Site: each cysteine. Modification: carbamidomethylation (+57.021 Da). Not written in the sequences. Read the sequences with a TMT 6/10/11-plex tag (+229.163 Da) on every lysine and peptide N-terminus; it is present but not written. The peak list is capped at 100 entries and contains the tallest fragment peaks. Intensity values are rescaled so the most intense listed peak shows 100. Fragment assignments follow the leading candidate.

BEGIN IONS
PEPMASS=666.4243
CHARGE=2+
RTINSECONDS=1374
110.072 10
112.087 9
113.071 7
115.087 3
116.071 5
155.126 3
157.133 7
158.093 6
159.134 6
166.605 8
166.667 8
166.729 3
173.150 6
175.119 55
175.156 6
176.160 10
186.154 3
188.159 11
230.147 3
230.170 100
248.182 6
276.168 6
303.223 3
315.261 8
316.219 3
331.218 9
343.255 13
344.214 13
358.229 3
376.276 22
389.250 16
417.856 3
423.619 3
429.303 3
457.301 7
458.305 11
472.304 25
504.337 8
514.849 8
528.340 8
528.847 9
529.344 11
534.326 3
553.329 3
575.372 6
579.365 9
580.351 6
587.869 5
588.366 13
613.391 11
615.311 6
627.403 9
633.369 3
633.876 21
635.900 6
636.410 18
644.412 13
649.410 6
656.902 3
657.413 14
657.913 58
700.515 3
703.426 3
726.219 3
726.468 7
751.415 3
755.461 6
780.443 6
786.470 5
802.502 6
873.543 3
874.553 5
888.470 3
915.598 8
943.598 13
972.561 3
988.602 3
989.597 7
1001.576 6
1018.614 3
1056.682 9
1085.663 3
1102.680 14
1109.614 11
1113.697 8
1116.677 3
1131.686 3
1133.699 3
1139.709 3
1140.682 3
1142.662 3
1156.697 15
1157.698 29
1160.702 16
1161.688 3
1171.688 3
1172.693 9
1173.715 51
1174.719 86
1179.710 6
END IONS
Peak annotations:
| m/z | ion |
|---|---|
| 175.119 | y1 +R |
| 276.168 | y2 +T |
| 389.250 | y3 +I |
| 989.597 | y6 +KNE |
| 343.255 | b1 +L |
| 700.515 | b2 +K |
| 943.598 | b4 +NE |
| 472.304 | b4²⁺ |
| 1056.682 | b5 +I |
| 528.847 | b5²⁺ |
| 579.365 | b6²⁺ +T |
| 158.093 | y1-NH3 |
| 615.311 | y5-NH3 |
| 972.561 | y6-NH3 |
| 1139.709 | b6-H2O |
| 315.261 | a1 |
| 657.413 | parent-H2O²⁺ |
| 657.913 | parent-NH3²⁺ |
| 112.087 | imm R-NH3 |
| 230.170 | intact tag |
| 529.344 | b5²⁺ M+1 |
Shortlist:
1. LKNEITR [90%]
Elemental formula: C53[13C]8H108N14[15N]2O16
Calculated monoisotopic mass: 1330.8338 Da
Error: +0.2 ppm
Intensity explained: 36%
Cleavages seen: 5 of 6
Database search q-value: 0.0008
Protein match: Cullin-associated NEDD8-dissociated protein 1 (CAND1, Q86VP6)
Taxon: Homo sapiens
Likely interfering peptide: NLAVQAQK, charge 2, m/z 665.42; its peaks: y1 376.276, b2 457.301, y2 504.337, y3 575.372, b4 627.403, y4 703.426, b5 755.461, y5 802.502, y6 873.543

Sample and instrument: The sample derives from Homo sapiens. Conditions of this sample: run type: fraction series; material: synovial tissue; mixed groups: rheumatoid arthritis pools and osteoarthritis pools; extract: high pH reversed-phase peptide fraction. Proteolysis: trypsin. Instrument: Q Exactive; fragmentation: HCD.